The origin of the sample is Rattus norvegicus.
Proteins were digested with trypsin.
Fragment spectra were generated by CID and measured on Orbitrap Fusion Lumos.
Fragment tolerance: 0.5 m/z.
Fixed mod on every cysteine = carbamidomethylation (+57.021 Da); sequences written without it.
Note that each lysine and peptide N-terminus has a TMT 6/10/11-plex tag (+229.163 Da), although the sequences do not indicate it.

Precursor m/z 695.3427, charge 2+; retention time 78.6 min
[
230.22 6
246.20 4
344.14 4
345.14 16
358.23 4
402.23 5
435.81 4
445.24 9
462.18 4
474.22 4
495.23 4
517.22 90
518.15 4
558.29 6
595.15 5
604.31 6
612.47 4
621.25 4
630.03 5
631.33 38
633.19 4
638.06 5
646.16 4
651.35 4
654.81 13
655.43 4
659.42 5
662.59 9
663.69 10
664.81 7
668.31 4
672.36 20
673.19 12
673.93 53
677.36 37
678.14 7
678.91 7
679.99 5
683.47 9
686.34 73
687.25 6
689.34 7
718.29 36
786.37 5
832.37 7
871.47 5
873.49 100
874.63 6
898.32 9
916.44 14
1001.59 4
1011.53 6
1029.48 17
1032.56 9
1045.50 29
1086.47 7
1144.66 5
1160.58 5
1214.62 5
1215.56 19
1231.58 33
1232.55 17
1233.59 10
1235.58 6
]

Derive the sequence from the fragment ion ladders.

The precursor at m/z 695.3427, charge 2+, has a neutral mass of 1388.671 Da.

y series, C-terminal end first, starting from the mass of water plus a proton (19.018):
y(n) 474.22: +455.20 = unidentified residues
y(n) 672.36: +198.14 = a gap consistent with P + T, or V + V
y(n) 786.37: +114.01 = N
y(n) 873.49: +87.12 = S
y(n) 1045.50: +172.01 = a gap consistent with A + T, or D + G
Step from the last y ion to MH+: 344.18 = D with the terminal +229.16

b series read N-terminus first; origin at a proton (1.007):
b1 345.14: +344.13 = D with the terminal +229.16
b2 402.23: +57.09 = G
b3 517.22: +114.99 = D
b4 604.31: +87.09 = S
b5 718.29: +113.98 = N
b7 916.44: +198.15 = a gap consistent with P + T, or V + V
b8 1029.48: +113.04 = L/I
b9 1086.47: +56.99 = G
b10 1215.56: +129.09 = E
The gap from the last b ion to the whole peptide (MH+, less water) is 156.11, which corresponds to R

So far the sequence reads DGDSN<198.15>LGER, with masses in place of the unread parts. Leu and Ile weigh the same, so both are written L.

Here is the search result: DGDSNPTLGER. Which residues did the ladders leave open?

198.15 Da is PT, whose residues add up to 198.100.
Whole peptide: calculated 1388.673 Da, measured 1388.671.

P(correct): 0.99
Identified fragments:
m/z 474.22: y4
m/z 672.36: y6
m/z 786.37: y7
m/z 873.49: y8
m/z 1045.50: y10
m/z 345.14: b1
m/z 402.23: b2
m/z 517.22: b3
m/z 604.31: b4
m/z 718.29: b5
m/z 916.44: b7
m/z 1029.48: b8
m/z 1086.47: b9
m/z 1215.56: b10
m/z 344.14: y3-NH3
m/z 558.29: y5-NH3
m/z 655.43: y6-NH3
m/z 898.32: b7-H2O
m/z 1011.53: b8-H2O
m/z 1001.59: a8
m/z 686.34: precursor-H2O++
m/z 518.15: b3 M+1
m/z 874.63: y8 M+1